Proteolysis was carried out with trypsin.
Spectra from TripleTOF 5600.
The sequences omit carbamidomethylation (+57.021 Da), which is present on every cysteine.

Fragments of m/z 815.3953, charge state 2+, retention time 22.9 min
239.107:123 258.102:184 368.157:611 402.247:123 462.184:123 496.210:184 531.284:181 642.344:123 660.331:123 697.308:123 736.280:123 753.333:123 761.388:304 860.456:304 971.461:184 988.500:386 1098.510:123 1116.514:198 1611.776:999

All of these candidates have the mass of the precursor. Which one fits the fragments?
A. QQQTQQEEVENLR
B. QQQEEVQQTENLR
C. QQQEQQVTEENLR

Option C. Totals of matched b and y ions: 2 for A, 2 for B and 6 for C.

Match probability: 0.99
Peaks accounted for:
402.247 y3
531.284 y4
660.331 y5
761.388 y6
860.456 y7
988.500 y8
971.461 y8-NH3
368.157 b3-NH3
496.210 b4-H2O